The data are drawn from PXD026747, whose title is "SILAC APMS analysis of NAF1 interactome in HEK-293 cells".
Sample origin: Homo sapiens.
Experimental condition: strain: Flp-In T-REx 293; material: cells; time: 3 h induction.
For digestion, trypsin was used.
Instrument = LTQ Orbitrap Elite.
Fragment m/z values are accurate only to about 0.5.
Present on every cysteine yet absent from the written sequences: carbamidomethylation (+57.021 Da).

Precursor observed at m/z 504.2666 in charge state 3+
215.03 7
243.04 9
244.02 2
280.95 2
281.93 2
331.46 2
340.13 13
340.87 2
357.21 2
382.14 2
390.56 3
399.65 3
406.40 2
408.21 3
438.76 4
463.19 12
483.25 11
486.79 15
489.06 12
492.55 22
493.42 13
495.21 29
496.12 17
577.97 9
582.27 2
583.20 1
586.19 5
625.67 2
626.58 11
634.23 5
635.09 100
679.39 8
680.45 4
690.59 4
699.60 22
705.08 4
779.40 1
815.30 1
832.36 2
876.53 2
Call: LENNDNK[Label:2H(4)]PVTNSR[Label:13C(6)] [0.99]
Modified residues: a SILAC label on K7 and a heavy SILAC label on R13
Molecular formula: C54[13C]6H97[2H]4N21O24
Monoisotopic mass: 1509.7781 Da
Mass error: -0.1 ppm
Bond coverage: 8 of 12
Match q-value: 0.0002
Explained peaks:
215.03	a2
243.04	b2
340.13	y6^2 or b3-NH3
382.14	y3
406.40	y7^2
463.19	y8^2
483.25	y4
577.97	y10^2
586.19	b5
635.09	y11^2
679.39	y6
680.45	y6 isotope
699.60	y12^2
832.36	b7